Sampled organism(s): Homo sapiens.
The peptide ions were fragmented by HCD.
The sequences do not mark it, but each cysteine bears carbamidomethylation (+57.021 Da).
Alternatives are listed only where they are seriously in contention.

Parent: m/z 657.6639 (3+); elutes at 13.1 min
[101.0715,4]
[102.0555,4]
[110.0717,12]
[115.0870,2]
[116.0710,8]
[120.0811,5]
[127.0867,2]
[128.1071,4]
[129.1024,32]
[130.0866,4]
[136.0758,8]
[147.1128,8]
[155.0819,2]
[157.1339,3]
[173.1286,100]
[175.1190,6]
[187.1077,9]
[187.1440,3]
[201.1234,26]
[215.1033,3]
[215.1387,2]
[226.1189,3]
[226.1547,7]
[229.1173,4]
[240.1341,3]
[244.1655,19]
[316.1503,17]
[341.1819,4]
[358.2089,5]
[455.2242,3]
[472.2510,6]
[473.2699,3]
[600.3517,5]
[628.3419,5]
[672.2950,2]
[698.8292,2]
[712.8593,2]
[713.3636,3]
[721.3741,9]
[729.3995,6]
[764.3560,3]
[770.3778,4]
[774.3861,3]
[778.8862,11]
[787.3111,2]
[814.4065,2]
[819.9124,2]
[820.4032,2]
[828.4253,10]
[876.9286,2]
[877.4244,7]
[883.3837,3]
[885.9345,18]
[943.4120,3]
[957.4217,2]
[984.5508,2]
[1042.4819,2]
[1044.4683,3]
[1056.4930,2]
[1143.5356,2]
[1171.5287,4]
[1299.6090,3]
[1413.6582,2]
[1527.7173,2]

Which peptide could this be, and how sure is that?
1. SLDVDADRDGVVEKNNPK (confidence 99%)

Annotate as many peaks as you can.
147.1128 → y1+
244.1655 → y2+
358.2089 → y3+
472.2510 → y4+
600.3517 → y5+
984.5508 → y9+
628.3419 → y11++
721.3741 → y13++
778.8862 → y14++
828.4253 → y15++
885.9345 → y16++
201.1234 → b2+
316.1503 → b3+
1044.4683 → b10+
1143.5356 → b11+
129.1024 → y1-H2O+
130.0866 → y1-NH3+
226.1547 → y2-H2O+
341.1819 → y3-NH3+
455.2242 → y4-NH3+
712.8593 → y13-NH3++
770.3778 → y14-NH3++
819.9124 → y15-NH3++
876.9286 → y16-H2O++
877.4244 → y16-NH3++
173.1286 → a2+
187.1077 → internal DV-CO
215.1033 → internal DV
229.1173 → internal LD
102.0555 → Imm-E
713.3636 → y13-NH3++ isotope